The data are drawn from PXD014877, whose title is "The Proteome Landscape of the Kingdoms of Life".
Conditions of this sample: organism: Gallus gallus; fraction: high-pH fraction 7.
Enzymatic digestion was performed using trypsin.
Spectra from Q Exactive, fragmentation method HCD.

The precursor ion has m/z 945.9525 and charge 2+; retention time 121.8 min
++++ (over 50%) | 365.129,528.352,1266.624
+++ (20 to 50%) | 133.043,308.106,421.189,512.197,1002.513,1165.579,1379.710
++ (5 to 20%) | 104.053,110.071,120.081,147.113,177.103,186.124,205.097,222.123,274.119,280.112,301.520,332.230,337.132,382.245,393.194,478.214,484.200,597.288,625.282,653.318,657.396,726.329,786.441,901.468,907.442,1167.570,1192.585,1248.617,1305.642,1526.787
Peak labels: 120.08 Imm-F; 133.04 Imm-C(cam); 147.11 y1; 177.10 a2; 205.10 b2; 280.11 int. FC(cam)-CO; 308.11 int. FC(cam); 332.23 y2; 337.13 a3; 365.13 b3; 382.25 int. PVK(cam); 421.19 int. C(cam)FI; 484.20 a4; 512.20 b4; 528.35 y4; 597.29 a5; 625.28 b5; 657.40 y5; 726.33 b6; 786.44 y6; 901.47 y7; 1002.51 y8; 1165.58 y9; 1248.62 y10-H2O; 1266.62 y10; 1379.71 y11; 1526.79 y12
Best candidate: GFC(cam)FITYTDEEPVK(cam)K
Confidence: 0.85
Next best: something else (confidence 0.15)
Modifications: carbamidomethylation on C3 and carbamidomethylation on K14
Elemental formula: C86H127N19O27S
Observed mass: 1889.890 Da